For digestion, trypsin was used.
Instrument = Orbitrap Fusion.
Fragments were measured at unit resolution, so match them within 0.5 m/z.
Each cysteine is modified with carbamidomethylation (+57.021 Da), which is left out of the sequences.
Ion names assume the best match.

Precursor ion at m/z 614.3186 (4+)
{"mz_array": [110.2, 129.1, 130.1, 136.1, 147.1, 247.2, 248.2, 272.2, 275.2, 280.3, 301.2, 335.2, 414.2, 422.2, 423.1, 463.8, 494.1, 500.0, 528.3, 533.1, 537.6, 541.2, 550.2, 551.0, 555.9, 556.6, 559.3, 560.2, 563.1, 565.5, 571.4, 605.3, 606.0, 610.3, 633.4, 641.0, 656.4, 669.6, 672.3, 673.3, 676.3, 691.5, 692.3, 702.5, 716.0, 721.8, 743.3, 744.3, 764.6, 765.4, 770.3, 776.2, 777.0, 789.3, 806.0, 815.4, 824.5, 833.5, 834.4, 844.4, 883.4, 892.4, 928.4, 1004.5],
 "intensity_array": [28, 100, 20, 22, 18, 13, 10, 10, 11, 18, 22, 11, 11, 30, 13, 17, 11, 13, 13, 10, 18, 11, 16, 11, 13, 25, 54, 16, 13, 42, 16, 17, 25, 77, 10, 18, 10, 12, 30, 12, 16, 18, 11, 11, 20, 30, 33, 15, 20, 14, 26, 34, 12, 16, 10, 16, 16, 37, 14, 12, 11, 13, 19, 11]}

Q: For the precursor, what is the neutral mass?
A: 2453.245 Da, found by subtracting 1.00728 from the m/z and multiplying the difference by 4.

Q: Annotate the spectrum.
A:
- 129.1: y1-18
- 136.1: immonium Y
- 147.1: y1
- 248.2: y2
- 275.2: b2-17
- 280.3: y5^2+
- 335.2: y3
- 422.2: y4
- 463.8: b8^2+
- 541.2: y5-18
- 559.3: y5
- 560.2: y5 M+1
- 641.0: y12^2+
- 656.4: b11^2+
- 672.3: y6
- 673.3: y6 M+1
- 691.5: y13^2+
- 743.3: y7
- 744.3: y7 M+1
- 776.2: y21^3+
- 806.0: b14^2+
- 833.5: y15^2+
- 844.4: y8
- 892.4: b16^2+

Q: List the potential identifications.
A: KYGVDLIHFTHANNTAIHSSTK (confidence 99%)

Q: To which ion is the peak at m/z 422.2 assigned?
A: The ion y4 gives the peak at m/z 422.2; it corresponds to the last 4 residues (SSTK), charge 1+.

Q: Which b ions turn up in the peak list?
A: b8, b11, b14 and b16.

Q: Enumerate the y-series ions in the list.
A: y1, y2, y3, y4, y5, y6, y7, y8, y12, y13, y15 and y21.

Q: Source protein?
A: WD repeat-containing protein 82 (Wdr82, Q9VLN1, Drosophila melanogaster), residues 65 to 86.